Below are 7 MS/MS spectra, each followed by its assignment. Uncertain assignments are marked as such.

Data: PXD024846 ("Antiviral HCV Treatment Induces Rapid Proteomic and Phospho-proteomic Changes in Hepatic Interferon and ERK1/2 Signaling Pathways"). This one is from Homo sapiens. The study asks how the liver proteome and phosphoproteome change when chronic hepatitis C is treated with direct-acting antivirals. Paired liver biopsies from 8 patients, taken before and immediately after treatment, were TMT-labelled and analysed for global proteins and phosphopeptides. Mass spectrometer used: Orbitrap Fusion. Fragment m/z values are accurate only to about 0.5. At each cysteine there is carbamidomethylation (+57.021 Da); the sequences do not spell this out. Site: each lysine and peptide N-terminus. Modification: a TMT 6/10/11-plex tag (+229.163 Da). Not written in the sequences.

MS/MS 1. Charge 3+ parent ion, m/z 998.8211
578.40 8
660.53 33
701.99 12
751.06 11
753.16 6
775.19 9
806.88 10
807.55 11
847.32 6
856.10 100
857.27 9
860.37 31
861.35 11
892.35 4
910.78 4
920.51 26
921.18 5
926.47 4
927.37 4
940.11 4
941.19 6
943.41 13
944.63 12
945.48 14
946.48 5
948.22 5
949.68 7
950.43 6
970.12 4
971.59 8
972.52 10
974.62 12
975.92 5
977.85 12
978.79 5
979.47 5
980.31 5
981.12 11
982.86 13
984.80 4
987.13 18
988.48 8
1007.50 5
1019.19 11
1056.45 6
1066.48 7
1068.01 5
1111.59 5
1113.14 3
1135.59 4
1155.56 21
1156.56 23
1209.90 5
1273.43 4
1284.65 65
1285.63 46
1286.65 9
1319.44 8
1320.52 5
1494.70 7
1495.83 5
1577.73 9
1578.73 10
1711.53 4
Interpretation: no peptide assigned
Neutral mass: 2993.441 Da

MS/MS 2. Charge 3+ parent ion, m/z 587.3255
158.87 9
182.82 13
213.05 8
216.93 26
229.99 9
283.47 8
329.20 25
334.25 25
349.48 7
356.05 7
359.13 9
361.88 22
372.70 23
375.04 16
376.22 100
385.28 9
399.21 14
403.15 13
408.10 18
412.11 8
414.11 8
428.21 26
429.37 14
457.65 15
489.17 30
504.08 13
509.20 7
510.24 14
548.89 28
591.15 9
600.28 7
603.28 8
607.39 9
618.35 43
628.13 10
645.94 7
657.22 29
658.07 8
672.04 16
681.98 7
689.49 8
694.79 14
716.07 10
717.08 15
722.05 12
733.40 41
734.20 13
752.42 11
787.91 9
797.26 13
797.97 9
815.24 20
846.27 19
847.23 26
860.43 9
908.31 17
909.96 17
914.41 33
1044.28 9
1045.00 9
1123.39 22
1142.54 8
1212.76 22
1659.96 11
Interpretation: S[Phospho]IFSAVLDELK - 0.99
Precursor error: -1.6 ppm | Matched intensity: 44% | From protein: Carbamoyl-phosphate synthase [ammonia], mitochondrial (CPS1, P31327) | Protein positions: 1090-1100 | Neutral mass: 1758.955 Da
Explained peaks: 329.20 b3 2+ | 359.13 y1-NH3 or b5-H3PO4 2+ | 372.70 b4 2+ | 376.22 y1 | 399.21 b5-H2O 2+ | 408.10 b5 2+ | 412.11 b2-H3PO4 | 457.65 b6 2+ | 489.17 y2 | 509.20 y7 2+ | 510.24 b2 | 600.28 y3-H2O | 618.35 y3 | 657.22 b3 | 658.07 b3 isotope | 733.40 y4 | 734.20 y4 isotope | 815.24 b5 | 914.41 b6 | 1142.54 b8

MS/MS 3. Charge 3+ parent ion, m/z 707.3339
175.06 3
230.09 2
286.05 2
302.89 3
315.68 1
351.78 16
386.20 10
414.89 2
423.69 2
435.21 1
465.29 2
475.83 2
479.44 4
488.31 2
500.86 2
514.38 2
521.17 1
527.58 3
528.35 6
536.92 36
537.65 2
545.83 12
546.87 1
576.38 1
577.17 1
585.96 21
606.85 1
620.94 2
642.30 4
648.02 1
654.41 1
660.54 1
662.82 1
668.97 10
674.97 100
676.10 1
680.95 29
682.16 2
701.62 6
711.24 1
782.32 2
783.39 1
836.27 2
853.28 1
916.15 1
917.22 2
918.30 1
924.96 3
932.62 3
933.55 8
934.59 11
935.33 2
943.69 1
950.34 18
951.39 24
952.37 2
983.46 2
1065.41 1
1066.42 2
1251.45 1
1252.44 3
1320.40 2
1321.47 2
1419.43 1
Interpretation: KDS[Phospho]GEDPATCAFQR - 0.99
Precursor error: -0.6 ppm | Matched intensity: 62% | From protein: Secreted phosphoprotein 24 (SPP2, Q13103) | Protein positions: 94-107 | Neutral mass: 2118.980 Da
Explained peaks: 175.06 y1 | 302.89 y2 | 351.78 b2 2+ | 386.20 b3-H3PO4 2+ | 479.44 b5-H3PO4 2+ | 528.35 b5 2+ | 536.92 b6-H3PO4 2+ | 585.96 b6 2+ | 620.94 b8-H3PO4 2+ | 674.97 p-H3PO4 3+ | 680.95 y5 | 950.34 y8

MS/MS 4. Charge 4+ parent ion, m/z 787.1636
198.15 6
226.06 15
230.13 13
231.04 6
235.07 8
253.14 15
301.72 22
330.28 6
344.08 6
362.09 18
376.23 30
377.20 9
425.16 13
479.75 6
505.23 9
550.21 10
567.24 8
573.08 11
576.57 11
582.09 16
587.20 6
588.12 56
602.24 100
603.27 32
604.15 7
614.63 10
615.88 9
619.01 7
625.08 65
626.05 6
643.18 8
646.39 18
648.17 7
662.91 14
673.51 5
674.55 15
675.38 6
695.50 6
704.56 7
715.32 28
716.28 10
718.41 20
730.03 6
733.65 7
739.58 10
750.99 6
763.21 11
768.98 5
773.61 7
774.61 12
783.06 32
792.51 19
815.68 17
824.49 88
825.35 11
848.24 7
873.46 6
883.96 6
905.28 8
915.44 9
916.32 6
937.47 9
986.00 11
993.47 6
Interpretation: KIEEAM[Oxidation]DGSET[Phospho]PQLFTVLPEK - 0.95; else KIEEAM[Oxidation]DGS[Phospho]ETPQLFTVLPEK - 0.05
The fragments leave the site open.
Precursor error: -0.7 ppm | Matched intensity: 42% | From protein: Splicing factor 3B subunit 2 (SF3B2, Q13435) | Protein positions: 770-790 | Neutral mass: 3144.625 Da
Explained peaks under the best match: 253.14 y2 2+ | 301.72 y3 2+ | 376.23 y1 | 377.20 y1 isotope | 479.75 b4 2+ | 505.23 y2 | 587.20 b1 | 602.24 y3 | 603.27 y3 isotope | 646.39 b7 2+ | 715.32 y4 | 716.28 y4 isotope | 718.41 b9 2+ | 824.49 b11-H3PO4 2+ | 915.44 y6 | 916.32 y6 isotope | 993.47 b14-H3PO4 2+

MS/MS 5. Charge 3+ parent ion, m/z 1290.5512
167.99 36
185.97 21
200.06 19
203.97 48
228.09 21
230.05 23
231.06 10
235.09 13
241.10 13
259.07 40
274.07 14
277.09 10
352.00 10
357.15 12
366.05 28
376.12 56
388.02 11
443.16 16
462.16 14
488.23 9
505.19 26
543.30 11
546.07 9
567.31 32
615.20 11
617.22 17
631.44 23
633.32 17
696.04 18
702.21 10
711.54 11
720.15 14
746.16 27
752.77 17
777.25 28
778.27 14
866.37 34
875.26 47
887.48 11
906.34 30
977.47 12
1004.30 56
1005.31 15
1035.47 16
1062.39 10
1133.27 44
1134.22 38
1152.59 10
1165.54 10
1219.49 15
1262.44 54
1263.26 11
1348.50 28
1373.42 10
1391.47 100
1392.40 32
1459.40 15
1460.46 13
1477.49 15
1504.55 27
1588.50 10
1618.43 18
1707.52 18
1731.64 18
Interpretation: EEEEEEEEEINIYAVTEEES[Phospho]DEEGSQEK - 0.95; else EEEEEEEEEINIYAVT[Phospho]EEESDEEGSQEK - 0.05
The fragments leave the site open.
Precursor error: -0.9 ppm | Matched intensity: 61% | From protein: Pre-mRNA-splicing factor ISY1 homolog (ISY1, Q9ULR0) | Protein positions: 203-230 | Neutral mass: 3868.632 Da
Explained peaks under the best match: 376.12 y1 | 488.23 b2 | 505.19 y2 | 567.31 b7 2+ | 615.20 y3-H2O | 617.22 b3 | 633.32 y3 | 702.21 y4-H2O | 720.15 y4 | 746.16 b4 | 752.77 b10 2+ | 777.25 y5 | 778.27 y5 isotope | 866.37 b12 2+ | 875.26 b5 | 906.34 y6 | 1004.30 b6 | 1005.31 b6 isotope | 1035.47 y7 | 1133.27 b7 | 1134.22 b7 isotope | 1219.49 y9-H3PO4 | 1262.44 b8 | 1263.26 b8 isotope | 1348.50 y10-H3PO4 | 1373.42 b9-H2O | 1391.47 b9 | 1392.40 b9 isotope | 1477.49 y11-H3PO4 | 1504.55 b10 | 1731.64 b12

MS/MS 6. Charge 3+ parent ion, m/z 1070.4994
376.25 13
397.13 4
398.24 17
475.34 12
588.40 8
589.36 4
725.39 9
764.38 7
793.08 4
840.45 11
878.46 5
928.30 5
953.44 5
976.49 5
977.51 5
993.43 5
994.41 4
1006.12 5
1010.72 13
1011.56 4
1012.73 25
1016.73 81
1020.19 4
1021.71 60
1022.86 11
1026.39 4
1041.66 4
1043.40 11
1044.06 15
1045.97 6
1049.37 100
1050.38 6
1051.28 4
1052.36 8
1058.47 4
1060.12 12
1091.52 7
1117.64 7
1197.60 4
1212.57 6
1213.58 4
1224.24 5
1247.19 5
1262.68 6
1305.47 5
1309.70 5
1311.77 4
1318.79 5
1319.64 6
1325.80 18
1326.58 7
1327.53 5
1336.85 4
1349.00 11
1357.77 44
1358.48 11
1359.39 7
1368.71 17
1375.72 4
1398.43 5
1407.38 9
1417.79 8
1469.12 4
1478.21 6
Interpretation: S[Phospho]VPGLNVDM[Oxidation]EEEEEEEDIDHLVK - 0.99
Precursor error: -0.4 ppm | Matched intensity: 32% | From protein: Synaptotagmin-like protein 4 (SYTL4, Q96C24) | Protein positions: 296-318 | Neutral mass: 3208.476 Da
Explained peaks: 376.25 y1 | 397.13 b1 | 398.24 b2-H3PO4 | 475.34 y2 | 588.40 y3 | 589.36 y3 isotope | 725.39 y4 | 764.38 b12-H3PO4 2+ | 793.08 y11 2+ | 840.45 y5 | 878.46 b7-H3PO4 | 953.44 y6 | 976.49 b7 | 993.43 b8-H3PO4 | 1060.12 y15 2+ | 1091.52 b8 | 1117.64 y16 2+ | 1197.60 y8 | 1224.24 y18 2+ | 1262.68 b20-H3PO4 2+ | 1349.00 y21-NH3 2+ or y21-H2O 2+ | 1357.77 y21 2+ | 1368.71 b22-H3PO4 2+ | 1407.38 y22 2+ | 1417.79 b22 2+

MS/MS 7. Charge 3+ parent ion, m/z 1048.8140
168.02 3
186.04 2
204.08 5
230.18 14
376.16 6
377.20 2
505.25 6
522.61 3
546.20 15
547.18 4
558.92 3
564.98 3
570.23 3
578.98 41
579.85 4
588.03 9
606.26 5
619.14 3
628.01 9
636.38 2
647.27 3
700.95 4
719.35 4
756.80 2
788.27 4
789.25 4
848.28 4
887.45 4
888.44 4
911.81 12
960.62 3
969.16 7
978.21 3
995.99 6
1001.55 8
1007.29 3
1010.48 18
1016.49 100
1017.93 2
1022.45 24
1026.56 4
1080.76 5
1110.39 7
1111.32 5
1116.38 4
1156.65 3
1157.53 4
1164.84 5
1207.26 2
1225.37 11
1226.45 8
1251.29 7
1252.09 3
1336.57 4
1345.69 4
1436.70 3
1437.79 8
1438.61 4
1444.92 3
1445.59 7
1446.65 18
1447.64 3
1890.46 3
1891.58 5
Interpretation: GSGDTSNFDDYEEEDIRVS[Phospho]ITEK - 0.99
Precursor error: -0.8 ppm | Matched intensity: 58% | From protein: cAMP-dependent protein kinase catalytic subunit beta (PRKACB, P22694) | Protein positions: 321-343 | Neutral mass: 3143.420 Da
Explained peaks: 376.16 y1 | 505.25 y2 | 546.20 b4 | 547.18 b4 isotope | 578.98 y8-H3PO4 2+ | 606.26 y3 | 628.01 y8 2+ | 636.38 y9-H3PO4 2+ | 647.27 b5 | 700.95 y10-H3PO4 2+ | 719.35 y4 | 788.27 y5-H3PO4 | 848.28 b7 | 887.45 y6-H3PO4 | 888.44 b14 2+ | 911.81 y13-H3PO4 2+ | 960.62 y13 2+ | 969.16 y14-H3PO4 2+ | 1016.49 p-H3PO4 3+ | 1017.93 y14 2+ | 1026.56 y15-H3PO4 2+ | 1110.39 b9 | 1111.32 b9 isotope | 1156.65 y8-H3PO4 | 1225.37 b10 | 1226.45 b10 isotope | 1251.29 y19-H3PO4 2+